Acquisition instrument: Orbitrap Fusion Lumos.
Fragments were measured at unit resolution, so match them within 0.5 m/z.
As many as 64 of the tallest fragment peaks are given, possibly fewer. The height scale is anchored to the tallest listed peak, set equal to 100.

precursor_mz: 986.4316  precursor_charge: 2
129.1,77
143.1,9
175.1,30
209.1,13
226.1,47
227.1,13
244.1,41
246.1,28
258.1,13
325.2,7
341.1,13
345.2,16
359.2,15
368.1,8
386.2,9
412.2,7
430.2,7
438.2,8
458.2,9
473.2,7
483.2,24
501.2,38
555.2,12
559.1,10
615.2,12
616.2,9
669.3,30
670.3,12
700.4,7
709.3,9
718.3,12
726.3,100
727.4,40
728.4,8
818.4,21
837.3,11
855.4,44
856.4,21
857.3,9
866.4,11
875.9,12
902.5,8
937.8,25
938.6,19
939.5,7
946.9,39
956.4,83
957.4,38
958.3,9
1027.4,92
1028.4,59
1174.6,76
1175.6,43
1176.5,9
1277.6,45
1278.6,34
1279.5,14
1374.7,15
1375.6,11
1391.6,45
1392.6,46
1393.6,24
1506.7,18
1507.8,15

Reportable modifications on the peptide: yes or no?
Yes, modified as follows: phosphorylation on T10.

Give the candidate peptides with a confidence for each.
AADKDNCFAT(ph)EGPNLVAR
How sure: secure
Alternative assignments: n/a

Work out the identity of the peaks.
175.1: y1; 246.1: y2; 345.2: y3; 458.2: y4; 669.3: y6; 726.3: y7; 855.4: y8; 143.1: b2; 258.1: b3; 386.2: b4; 501.2: b5; 615.2: b6; 718.3: b7; 559.1: b10^2; 866.4: y16-98^2; 368.1: b4-18; 483.2: b5-18; 473.2: a5; 837.3: a8; 709.3: y7-17 or b14-98^2; 670.3: y6 M+1; 727.4: y7 M+1; 856.4: y8 M+1

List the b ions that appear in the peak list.
b2, b3, b4, b5, b6, b7 and b10.